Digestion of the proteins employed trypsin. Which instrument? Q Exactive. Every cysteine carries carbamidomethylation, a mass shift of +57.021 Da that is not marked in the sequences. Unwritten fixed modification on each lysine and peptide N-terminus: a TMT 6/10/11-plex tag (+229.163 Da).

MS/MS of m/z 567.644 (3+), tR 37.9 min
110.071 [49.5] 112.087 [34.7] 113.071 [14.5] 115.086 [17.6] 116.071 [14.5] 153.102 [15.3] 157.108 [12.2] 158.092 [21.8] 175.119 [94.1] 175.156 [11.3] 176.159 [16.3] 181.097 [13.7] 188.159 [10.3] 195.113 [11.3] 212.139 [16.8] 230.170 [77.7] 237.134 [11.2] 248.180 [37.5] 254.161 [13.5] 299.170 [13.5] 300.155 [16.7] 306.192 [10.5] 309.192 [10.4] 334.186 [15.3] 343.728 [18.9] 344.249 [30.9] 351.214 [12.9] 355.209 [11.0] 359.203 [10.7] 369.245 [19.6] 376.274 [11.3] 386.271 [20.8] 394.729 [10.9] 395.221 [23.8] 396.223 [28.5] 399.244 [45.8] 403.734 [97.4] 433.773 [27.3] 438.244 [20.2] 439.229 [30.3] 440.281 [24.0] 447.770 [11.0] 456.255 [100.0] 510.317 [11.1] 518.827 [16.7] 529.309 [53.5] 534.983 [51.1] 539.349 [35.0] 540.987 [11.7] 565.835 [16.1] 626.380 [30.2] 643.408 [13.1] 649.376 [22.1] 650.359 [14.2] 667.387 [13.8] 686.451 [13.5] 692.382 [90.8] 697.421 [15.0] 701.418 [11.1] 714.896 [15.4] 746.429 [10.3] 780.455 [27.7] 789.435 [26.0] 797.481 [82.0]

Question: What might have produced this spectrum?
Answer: RAVSAT(ph)PPRPPSR
ID confidence: 0.99

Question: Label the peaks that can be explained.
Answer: 175.119 y1; 359.203 y3; 456.255 y4; 355.209 y6++; 403.734 y7++; 386.271 b1; 643.408 b4; 157.108 y1-H2O; 158.092 y1-NH3; 438.244 y4-H2O; 439.229 y4-NH3; 692.382 y6-NH3; 789.435 y7-NH3; 394.729 y7-H2O++; 395.221 y7-NH3++; 440.281 b2-NH3; 539.349 b3-NH3; 626.380 b4-NH3; 697.421 b5-NH3; 797.481 b6-H3PO4; 399.244 b6-H3PO4++; 447.770 b7-H3PO4++; 534.983 precursor-H3PO4+++; 195.113 internal PP; 254.161 internal PR; 351.214 internal PPR; 112.087 immonium R-NH3; 230.170 cleaved tag

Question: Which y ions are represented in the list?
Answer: y1, y3, y4, y6 and y7.

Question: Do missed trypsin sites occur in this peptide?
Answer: 1 skipped, after R1.

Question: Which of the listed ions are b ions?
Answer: b1 and b4.